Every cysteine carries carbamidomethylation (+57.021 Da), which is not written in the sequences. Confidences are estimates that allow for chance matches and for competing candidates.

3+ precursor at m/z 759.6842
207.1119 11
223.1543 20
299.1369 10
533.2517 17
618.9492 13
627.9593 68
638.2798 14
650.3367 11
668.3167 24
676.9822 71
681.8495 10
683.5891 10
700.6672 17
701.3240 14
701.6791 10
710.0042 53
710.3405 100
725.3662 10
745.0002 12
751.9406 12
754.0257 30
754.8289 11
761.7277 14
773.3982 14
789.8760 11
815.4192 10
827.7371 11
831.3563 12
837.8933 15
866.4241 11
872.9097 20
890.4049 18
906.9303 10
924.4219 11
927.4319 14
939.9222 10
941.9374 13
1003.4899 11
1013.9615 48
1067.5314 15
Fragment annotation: y4 533.2517, y8 890.4049, y9 1003.4899, y18(2+) 1013.9615, b6 701.3240, b16(2+) 872.9097, a2 223.1543, p-NH3(3+) 754.0257
Match: HLYTADMFTHGIQSAAHFVM [likely]
Neutral mass: 2276.031 Da

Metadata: This sample is of Homo sapiens origin. Proteomic and phosphoproteomic profiling of esophagogastric junction adenocarcinoma tumors and paired normal adjacent tissues from patients. The design supports tumor versus normal adjacent tissue comparisons and comparison of proteomic subtypes among tumors. Sample conditions: material: esophagogastric junction tissue. Proteolytic enzyme: trypsin. Measurements were performed with autoflex as the instrument.